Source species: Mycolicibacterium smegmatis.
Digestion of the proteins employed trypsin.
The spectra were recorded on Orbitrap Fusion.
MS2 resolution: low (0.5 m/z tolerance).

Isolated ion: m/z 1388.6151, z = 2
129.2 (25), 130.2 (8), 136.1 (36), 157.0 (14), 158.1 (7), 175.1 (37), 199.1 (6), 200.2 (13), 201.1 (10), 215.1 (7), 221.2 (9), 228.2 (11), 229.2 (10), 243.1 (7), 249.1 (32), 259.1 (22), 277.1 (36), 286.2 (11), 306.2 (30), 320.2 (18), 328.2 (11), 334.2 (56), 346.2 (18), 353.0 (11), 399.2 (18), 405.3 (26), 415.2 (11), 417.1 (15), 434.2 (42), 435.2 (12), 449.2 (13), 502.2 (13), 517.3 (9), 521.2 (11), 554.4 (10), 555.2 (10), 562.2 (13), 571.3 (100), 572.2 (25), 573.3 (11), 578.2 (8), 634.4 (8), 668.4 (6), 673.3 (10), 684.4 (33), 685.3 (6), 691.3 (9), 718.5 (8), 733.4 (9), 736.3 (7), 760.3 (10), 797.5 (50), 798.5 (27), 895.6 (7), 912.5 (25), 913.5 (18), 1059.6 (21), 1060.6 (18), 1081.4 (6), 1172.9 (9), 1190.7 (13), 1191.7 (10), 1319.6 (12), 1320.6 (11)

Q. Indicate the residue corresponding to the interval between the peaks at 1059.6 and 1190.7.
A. The match is methionine (M): gap 131.1, residue mass 131.0.

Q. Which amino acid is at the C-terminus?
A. R (arginine).

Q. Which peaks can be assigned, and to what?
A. 175.1 y1 +R | 434.2 y3 +QM | 571.3 y4 +H | 684.4 y5 +I | 797.5 y6 +L | 912.5 y7 +D | 1059.6 y8 +F | 1190.7 y9 +M | 1319.6 y10 +E | 277.1 b2 +LY | 334.2 b3 +G | 562.2 b5 +VE | 691.3 b6 +E | 554.4 y4-NH3 | 895.6 y7-NH3 | 415.2 b4-H2O | 673.3 b6-H2O | 760.3 b7-H2O | 1081.4 b10-H2O | 249.1 a2 | 405.3 a4 | 306.2 y2 or a3 | 136.1 imm Y | 435.2 y3 iso1 | 572.2 y4 iso1 | 685.3 y5 iso1 | 798.5 y6 iso1 | 913.5 y7 iso1 | 1191.7 y9 iso1 | 1320.6 y10 iso1

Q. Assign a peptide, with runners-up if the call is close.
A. LYGVEESAYSNEDEMFDLIHQMR, confident

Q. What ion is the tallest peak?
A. Identity of m/z 571.3: y4 - the last 4 residues (HQMR), charge 1+.